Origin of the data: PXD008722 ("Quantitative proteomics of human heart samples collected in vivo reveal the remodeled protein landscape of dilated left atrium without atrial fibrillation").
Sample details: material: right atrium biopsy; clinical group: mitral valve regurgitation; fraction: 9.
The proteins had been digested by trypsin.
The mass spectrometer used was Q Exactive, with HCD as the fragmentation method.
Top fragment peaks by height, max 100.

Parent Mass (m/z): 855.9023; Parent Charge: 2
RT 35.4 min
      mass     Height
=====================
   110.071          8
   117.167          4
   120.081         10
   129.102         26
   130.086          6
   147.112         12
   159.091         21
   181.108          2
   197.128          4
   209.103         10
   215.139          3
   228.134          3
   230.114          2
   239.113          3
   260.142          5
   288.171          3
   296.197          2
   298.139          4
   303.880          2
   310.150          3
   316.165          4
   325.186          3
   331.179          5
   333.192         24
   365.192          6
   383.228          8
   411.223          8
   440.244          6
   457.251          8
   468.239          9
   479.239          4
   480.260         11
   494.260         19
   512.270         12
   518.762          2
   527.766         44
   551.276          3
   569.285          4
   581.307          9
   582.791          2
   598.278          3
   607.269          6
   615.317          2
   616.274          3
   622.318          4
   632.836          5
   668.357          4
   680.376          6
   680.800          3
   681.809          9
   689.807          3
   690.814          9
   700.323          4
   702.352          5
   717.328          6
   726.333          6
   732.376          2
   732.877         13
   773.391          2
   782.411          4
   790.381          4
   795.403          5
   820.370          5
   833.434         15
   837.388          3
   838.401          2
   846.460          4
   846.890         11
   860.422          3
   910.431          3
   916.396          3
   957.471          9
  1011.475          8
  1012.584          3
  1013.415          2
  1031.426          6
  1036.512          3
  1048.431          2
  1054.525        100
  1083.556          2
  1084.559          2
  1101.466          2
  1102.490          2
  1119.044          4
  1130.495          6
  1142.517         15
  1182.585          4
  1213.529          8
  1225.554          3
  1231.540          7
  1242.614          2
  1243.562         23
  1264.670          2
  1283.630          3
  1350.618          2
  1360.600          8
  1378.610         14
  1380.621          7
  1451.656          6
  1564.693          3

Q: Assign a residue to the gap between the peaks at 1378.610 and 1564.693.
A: gap=186.083; residue=tryptophan (W); residue mass=186.079

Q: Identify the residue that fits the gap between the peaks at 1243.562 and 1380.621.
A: Spacing 137.059 -> histidine (H), residue mass 137.059.

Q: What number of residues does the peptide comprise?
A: Number of residues: 14.

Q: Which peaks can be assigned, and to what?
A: y1 +K (147.112); y2 +W (333.192); y3 +F (480.260); y4 +T (581.307); y5 +V (680.376); y6 +D (795.403); y7 +D (910.431); y8 +T (1011.475); y9 +M (1142.517); y10 +T (1243.562); y11 +H (1380.621); y11++ (690.814); y12 +A (1451.656); y12++ (726.333); y13++ +K (790.381); b2 +MK (260.142); b3 +A (331.179); b4 +H (468.239); b5 +T (569.285); b6 +M (700.323); b8 +TD (916.396); b9 +D (1031.426); b10 +V (1130.495); b11 +T (1231.540); b11++ (616.274); b12 +F (1378.610); b12++ (689.807); b13 +W (1564.693); y1-H2O (129.102); y1-NH3 (130.086); y2-NH3 (316.165); y10-H2O (1225.554); y11-H2O++ (681.809); y12-H2O++ (717.328); b5-H2O (551.276); b9-H2O (1013.415); b11-H2O (1213.529); b11-H2O++ (607.269); b12-H2O (1360.600); b12-H2O++ (680.800); a4 (440.244); a12 (1350.618); precursor-H2O++ (846.890); internal-AH-CO (181.108); internal-AH (209.103); internal-HT (239.113); internal-AHT (310.150); immonium H (110.071); immonium F (120.081); immonium W (159.091)

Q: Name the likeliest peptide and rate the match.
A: MKAHTMTDDVTFWK (0.99)

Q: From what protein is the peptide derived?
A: Clathrin heavy chain 1 (CLTC, Q00610), residues 99 to 112.

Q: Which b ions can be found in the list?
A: b2, b3, b4, b5, b6, b8, b9, b10, b11, b12 and b13.

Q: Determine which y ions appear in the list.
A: y1, y2, y3, y4, y5, y6, y7, y8, y9, y10, y11, y12 and y13.

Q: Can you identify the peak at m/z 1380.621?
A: m/z 1380.621: y11, the last 11 residues (HTMTDDVTFWK), charge 1+.